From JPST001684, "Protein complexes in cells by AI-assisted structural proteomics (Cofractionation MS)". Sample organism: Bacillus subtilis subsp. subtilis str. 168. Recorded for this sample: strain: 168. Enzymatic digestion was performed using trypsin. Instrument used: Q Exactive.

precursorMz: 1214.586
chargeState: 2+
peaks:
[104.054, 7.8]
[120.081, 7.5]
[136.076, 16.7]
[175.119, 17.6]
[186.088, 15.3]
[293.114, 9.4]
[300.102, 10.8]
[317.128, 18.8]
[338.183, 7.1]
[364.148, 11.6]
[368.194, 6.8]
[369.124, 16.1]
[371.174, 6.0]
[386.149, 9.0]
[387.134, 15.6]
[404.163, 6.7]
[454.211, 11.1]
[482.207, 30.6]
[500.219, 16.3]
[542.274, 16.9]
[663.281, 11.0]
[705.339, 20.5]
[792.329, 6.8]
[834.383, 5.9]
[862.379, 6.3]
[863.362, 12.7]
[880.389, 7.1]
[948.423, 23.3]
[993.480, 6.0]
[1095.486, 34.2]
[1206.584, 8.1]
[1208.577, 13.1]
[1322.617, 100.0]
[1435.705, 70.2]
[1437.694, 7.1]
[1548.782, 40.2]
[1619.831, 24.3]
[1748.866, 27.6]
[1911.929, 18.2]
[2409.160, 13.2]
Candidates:
* QGMSLYEALINLFNEYGFYR | near certain
Modifications: none
Elemental formula: C113H162N26O32S
Calculated monoisotopic mass: 2427.1569 Da
Share of listed intensity explained: 85%
Protein match: Phosphoglucomutase (pgcA, P18159)
Measured neutral mass: 2427.157 Da
Explained peaks: 175.119 y1 +R; 338.183 y2 +Y; 542.274 y4 +GF; 705.339 y5 +Y; 834.383 y6 +E; 948.423 y7 +N; 1095.486 y8 +F; 1208.577 y9 +L; 1322.617 y10 +N; 1435.705 y11 +I; 1548.782 y12 +L; 1619.831 y13 +A; 1748.866 y14 +E; 1911.929 y15 +Y; 186.088 b2 +QG; 317.128 b3 +M; 404.163 b4 +S; 880.389 b8; 993.480 b9 +L; 300.102 b3-NH3; 386.149 b4-H2O; 387.134 b4-NH3; 500.219 b5-NH3; 663.281 b6-NH3; 792.329 b7-NH3; 862.379 b8-H2O; 863.362 b8-NH3; 293.114 internal YE; 104.054 imm M; 120.081 imm F; 136.076 imm Y